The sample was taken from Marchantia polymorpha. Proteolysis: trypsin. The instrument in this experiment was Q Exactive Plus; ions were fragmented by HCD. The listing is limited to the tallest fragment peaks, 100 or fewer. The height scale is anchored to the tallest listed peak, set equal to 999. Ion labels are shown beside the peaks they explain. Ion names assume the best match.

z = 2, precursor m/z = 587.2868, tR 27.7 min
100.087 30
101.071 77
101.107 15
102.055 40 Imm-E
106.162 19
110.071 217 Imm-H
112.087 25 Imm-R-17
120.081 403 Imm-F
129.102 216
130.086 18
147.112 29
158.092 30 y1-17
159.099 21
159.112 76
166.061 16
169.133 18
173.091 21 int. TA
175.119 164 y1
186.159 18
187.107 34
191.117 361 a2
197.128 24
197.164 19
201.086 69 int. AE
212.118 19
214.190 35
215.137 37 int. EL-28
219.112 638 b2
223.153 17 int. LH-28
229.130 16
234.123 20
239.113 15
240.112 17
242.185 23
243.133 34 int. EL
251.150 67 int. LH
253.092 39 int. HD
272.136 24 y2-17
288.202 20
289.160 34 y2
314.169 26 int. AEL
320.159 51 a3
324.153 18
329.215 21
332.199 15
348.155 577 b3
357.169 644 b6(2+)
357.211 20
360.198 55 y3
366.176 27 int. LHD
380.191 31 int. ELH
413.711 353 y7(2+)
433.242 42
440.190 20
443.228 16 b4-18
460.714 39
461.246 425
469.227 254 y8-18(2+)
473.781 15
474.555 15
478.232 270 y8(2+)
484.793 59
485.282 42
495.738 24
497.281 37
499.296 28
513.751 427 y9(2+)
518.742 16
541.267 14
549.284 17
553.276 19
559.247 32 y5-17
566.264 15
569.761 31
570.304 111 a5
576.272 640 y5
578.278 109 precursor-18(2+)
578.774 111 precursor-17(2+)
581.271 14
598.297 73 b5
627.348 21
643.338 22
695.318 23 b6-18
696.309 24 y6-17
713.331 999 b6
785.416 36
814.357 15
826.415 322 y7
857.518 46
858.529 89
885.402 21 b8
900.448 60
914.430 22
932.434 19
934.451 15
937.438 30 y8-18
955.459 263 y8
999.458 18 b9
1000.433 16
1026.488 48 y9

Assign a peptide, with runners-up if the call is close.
{"FAELHDTANR": "high"}

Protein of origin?
Uncharacterized protein (AXG93_399s1250, A0A176WL04), residues 2079 to 2088.

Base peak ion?
m/z 713.331: b6, the first 6 residues (FAELHD), charge 1+.